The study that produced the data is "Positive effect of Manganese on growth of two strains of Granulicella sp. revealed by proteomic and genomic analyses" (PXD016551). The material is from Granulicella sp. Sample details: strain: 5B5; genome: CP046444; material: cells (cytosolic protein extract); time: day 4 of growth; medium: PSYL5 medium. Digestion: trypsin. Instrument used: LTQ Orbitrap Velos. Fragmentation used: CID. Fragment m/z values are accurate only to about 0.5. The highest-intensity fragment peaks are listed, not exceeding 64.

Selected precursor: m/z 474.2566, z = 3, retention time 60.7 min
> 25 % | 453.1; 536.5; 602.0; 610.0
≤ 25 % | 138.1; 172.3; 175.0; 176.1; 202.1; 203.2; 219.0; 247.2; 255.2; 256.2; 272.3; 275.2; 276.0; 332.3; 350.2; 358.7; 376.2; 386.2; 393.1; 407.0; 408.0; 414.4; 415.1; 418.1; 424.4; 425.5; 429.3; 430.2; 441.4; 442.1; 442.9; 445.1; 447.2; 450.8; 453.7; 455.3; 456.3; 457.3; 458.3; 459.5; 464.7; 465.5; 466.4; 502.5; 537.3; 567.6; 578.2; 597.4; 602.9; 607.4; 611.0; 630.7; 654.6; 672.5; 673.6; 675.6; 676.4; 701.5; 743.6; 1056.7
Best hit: AM(+15.99)MGAEAIKELLK (leaning, 75%); AMM(+15.99)GAEAIKELLK (doubtful, 25%)
Marked peaks (first sequence): b2 = 219.0 | b3 = 350.2 | b4 = 407.0 | y7 2+ = 408.0 | y12 3+ = 450.8 | y10 2+ = 536.5 | y11 2+ = 602.0 | y12 2+ = 675.6